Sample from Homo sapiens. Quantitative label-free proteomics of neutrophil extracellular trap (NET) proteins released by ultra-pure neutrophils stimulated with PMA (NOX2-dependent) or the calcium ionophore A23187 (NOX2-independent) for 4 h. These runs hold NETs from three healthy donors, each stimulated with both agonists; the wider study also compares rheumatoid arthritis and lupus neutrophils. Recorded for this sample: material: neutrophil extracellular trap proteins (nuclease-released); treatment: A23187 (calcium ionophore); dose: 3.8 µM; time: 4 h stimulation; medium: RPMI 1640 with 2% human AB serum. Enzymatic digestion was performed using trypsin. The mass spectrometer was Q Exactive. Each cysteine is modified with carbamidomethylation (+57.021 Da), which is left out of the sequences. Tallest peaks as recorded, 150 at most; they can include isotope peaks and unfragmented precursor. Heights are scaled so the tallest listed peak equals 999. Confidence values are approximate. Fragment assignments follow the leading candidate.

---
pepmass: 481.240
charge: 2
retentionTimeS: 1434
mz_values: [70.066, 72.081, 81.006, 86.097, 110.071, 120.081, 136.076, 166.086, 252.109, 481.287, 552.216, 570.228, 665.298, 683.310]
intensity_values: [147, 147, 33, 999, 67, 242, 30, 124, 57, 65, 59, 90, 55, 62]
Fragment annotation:
166.086 y1 +F
252.109 b2 +HN
570.228 b6
683.310 b7 +I
552.216 b6-H2O
665.298 b7-H2O
86.097 L/I immonium
110.071 H immonium
120.081 F immonium
Potential peptides:
1) HNSSGSILF, probability 99%
Mods: none
Monoisotopic mass: 960.4665 Da
Intensity explained: 81%
Backbone bonds with an ion: 4 of 8
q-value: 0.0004
Protein match: Leukocyte elastase inhibitor (SERPINB1, P30740)
Termini: one end was not made by the enzyme
Residues whose order the peaks leave open: H1-N2, S3-S6